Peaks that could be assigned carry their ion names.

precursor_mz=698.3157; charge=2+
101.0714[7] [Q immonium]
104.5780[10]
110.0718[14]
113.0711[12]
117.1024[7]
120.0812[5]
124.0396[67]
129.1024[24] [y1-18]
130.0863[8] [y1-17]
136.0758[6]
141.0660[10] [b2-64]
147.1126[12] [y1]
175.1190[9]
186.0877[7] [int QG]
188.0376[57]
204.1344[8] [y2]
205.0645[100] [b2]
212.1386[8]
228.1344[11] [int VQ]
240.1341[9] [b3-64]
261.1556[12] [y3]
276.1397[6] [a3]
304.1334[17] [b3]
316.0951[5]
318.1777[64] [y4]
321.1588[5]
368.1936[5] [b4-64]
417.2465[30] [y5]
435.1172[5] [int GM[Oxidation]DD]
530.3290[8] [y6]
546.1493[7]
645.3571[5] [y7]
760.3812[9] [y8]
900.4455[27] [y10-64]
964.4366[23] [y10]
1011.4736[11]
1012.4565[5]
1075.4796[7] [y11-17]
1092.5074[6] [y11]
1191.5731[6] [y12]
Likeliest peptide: GM[Oxidation]VQGM[Oxidation]DDIVGGGK
Match probability: 0.99
Mods: oxidation on M2 and oxidation on M6
Chemical formula: C55H94N16O22S2
Theoretical neutral mass: 1394.6170 Da
Precursor error: -0.1 ppm
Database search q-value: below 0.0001
From protein: Elongation factor G 1 (fusA1, Q7WRC7)
Organism: Bordetella bronchiseptica
Order not fixed by the main ion series: G1-M2, G5-M6

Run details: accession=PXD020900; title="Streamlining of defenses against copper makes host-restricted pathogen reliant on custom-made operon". Sample from Bordetella bronchiseptica. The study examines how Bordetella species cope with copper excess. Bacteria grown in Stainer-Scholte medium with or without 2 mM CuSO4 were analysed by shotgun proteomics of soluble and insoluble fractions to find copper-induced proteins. The sample: material: cells; medium: Stainer-Scholte medium. Proteolysis was carried out with trypsin. The experiment used Q Exactive as its mass spectrometer.